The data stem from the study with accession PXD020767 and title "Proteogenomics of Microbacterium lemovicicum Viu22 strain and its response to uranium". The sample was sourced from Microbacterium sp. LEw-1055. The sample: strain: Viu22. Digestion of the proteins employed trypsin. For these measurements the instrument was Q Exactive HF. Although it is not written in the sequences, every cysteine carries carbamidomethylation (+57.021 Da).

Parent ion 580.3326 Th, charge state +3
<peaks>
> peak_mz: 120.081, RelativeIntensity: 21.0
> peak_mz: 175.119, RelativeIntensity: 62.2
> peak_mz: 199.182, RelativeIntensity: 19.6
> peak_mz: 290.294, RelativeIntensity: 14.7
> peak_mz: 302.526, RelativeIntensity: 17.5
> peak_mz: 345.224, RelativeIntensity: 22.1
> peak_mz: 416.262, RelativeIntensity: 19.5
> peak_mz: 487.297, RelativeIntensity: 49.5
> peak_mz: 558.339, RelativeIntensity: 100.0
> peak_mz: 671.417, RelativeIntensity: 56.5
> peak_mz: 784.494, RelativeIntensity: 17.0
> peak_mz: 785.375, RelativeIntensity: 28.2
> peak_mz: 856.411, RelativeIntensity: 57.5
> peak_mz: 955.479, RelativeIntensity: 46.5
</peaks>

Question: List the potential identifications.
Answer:
1. VRDGELDAVILAAAGLR, 99%

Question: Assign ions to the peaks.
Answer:
b2-17(2+)	120.081
y1	175.119
y3	345.224
y4	416.262
y5	487.297
y6	558.339
y7	671.417
y8	784.494
b7	785.375
b8	856.411
b9	955.479

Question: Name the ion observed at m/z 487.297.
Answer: The peak at m/z 487.297 comes from y5, that is, the last 5 residues (AAGLR), charge 1+.